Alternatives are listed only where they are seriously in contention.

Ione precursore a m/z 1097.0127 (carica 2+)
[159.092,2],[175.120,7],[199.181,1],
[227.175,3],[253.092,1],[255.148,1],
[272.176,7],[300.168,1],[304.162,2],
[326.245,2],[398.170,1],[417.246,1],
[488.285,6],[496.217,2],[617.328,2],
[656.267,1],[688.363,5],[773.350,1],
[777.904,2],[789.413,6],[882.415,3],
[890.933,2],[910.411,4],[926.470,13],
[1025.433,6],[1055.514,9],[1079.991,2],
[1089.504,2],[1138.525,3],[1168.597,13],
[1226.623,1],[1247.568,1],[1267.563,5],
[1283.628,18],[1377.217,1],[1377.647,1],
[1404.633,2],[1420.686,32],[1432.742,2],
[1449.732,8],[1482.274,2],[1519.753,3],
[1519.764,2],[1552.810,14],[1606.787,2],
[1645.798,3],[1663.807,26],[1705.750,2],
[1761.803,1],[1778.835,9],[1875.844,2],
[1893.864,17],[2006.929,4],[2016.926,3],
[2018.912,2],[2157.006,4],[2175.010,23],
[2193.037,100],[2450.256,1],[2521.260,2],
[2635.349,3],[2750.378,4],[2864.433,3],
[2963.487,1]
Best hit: WIDDGSVHDLEHTAEAIER (99%)
Molecular formula: C94H141N27O34; Explained intensity: 77%; Backbone bonds with an ion: 17 of 18; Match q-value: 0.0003; Protein match: Anhydro-N-acetylmuramic acid kinase (SRIMR7_01370, A0ABY3YS58); Observed mass: 2192.011 Da; Order taken from the database: W1-I2
Peak annotations:
159.092 → W immonium
175.120 → y1
253.092 → int(HD)
272.176 → a2
300.168 → b2
304.162 → y2
417.246 → y3
488.285 → y4
617.328 → y5
656.267 → b6-18
688.363 → y6
773.350 → b7
789.413 → y7
882.415 → a8
910.411 → b8
926.470 → y8
1025.433 → b9
1055.514 → y9
1138.525 → b10
1168.597 → y10
1267.563 → b11
1283.628 → y11
1404.633 → b12
1420.686 → y12
1519.753 → y13
1606.787 → y14
1645.798 → y15-18
1663.807 → y15
1705.750 → b15
1761.803 → y16-17
1778.835 → y16
1875.844 → y17-18
1893.864 → y17
2018.912 → b18
2193.037 → p

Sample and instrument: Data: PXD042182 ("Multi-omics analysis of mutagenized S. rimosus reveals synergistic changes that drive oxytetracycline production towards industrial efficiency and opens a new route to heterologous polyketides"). Source species: Streptomyces rimosus subsp. rimosus. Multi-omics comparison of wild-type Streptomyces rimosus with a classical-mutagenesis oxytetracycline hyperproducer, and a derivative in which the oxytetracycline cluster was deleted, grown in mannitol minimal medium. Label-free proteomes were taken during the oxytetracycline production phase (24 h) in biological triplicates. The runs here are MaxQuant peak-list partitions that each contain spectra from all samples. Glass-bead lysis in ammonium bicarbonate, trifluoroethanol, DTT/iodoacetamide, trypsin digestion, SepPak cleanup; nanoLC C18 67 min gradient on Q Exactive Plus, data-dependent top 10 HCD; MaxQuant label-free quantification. Sample conditions: material: cells. Enzyme: trypsin. Peaks come from MaxQuant's processed lists, in which most multiply charged fragments are given as 1+.